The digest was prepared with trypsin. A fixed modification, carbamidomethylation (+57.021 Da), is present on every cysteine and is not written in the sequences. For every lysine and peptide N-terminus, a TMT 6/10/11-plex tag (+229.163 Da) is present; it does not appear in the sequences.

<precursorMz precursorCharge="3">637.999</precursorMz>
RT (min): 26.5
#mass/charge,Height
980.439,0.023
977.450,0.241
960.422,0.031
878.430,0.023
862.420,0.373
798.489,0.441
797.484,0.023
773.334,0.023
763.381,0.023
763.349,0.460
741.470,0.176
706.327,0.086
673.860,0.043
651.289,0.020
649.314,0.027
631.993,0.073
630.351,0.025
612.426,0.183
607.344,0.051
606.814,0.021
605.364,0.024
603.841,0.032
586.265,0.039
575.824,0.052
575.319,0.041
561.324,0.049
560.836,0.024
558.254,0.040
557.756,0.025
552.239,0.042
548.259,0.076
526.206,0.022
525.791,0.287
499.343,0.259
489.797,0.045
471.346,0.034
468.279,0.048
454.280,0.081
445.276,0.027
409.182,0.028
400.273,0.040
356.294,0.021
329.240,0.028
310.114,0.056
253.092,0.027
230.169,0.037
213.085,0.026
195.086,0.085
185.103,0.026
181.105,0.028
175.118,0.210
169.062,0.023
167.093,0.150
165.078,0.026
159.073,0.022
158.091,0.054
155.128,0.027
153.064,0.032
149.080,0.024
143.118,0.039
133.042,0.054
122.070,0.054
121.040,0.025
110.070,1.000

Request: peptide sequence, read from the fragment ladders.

From precursor m/z 637.999 and charge 3+, the neutral mass comes to 1910.975 Da.

For the y series, read from the C-terminus and start from water plus a proton (19.018):
y1 175.118: +156.100 = R
y(n) 548.259: +373.141 = a gap (residues unknown)
y(n) 649.314: +101.055 = T
y(n) 706.327: +57.013 = G
y(n) 763.349: +57.022 = G
y(n) 862.420: +99.071 = V
y(n) 977.450: +115.030 = D
Delta (MH+ - last y): 934.53 = a gap (residues unknown)

We read the b series from the N-terminus, starting from a proton (1.007):
b1 329.240: +328.233 = V with the terminal +229.16
b2 400.273: +71.033 = A
b3 499.343: +99.070 = V
b4 612.426: +113.083 = L/I
b5 741.470: +129.044 = E
b6 798.489: +57.019 = G

Given the precursor mass, the b ion at 798.489 and the y ion at 977.450 break bonds that are 137.05 apart: H

Putting the steps together: VAVLEGHDVGGT{373.141}R. This is not a full sequence. L stands for leucine or isoleucine, which have the same mass.

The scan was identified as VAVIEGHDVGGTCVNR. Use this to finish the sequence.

373.141 = C(+57.02)VN (calculated 373.142)
Its calculated mass is 1910.984 Da, and the precursor gives 1910.975.

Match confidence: 99%
Assignments:
* 110.07 = imm H
* 133.04 = imm C(cam)
* 158.09 = y1-NH3
* 167.09 = internal-GH-CO
* 175.12 = y1
* 195.09 = internal-GH
* 230.17 = tag ion
* 253.09 = internal-HD
* 310.11 = internal-GHD
* 329.24 = b1
* 400.27 = b2
* 409.18 = internal-GHDV
* 468.28 = b7^2
* 471.35 = a3
* 499.34 = b3
* 525.79 = b8^2
* 548.26 = y4
* 557.76 = y10^2
* 575.32 = b9^2
* 575.82 = b9^2 M+1
* 586.27 = y11^2
* 603.84 = b10^2
* 612.43 = b4
* 631.99 = precursor-H2O^3
* 649.31 = y5
* 673.86 = b12-H2O^2
* 706.33 = y6
* 741.47 = b5
* 763.35 = y7
* 798.49 = b6
* 862.42 = y8
* 960.42 = y9-NH3
* 977.45 = y9